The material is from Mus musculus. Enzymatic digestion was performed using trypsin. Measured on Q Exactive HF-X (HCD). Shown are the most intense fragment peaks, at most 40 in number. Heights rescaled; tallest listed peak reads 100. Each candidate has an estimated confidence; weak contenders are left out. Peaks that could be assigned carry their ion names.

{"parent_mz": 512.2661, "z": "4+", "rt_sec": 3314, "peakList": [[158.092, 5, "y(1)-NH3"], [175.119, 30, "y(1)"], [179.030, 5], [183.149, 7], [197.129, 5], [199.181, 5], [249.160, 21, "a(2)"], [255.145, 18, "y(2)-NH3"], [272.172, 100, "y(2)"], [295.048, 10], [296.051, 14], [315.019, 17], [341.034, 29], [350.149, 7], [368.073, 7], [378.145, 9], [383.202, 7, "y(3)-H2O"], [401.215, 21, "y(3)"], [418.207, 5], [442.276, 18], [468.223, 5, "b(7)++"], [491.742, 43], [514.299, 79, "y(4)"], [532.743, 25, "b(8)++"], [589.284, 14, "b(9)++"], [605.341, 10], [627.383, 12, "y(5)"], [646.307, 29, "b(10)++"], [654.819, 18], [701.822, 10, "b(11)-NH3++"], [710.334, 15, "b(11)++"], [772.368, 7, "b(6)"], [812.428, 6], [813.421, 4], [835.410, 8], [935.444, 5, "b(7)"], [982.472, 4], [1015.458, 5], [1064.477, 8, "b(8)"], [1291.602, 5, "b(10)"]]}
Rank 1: LYSDRHYELNQLLEPR
Confidence in the match: very strong, 99%
Mods: none
Precursor mass error: +1.1 ppm
Matched intensity: 64%
Bond coverage: 10 of 15
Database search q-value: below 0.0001
Source protein: Nuclear pore complex protein Nup98-Nup96 (Nup98, Q6PFD9)
Location: 1497-1512
Species: Mus musculus
Precursor neutral mass: 2045.035 Da
Residues the ladder does not order: L1-H6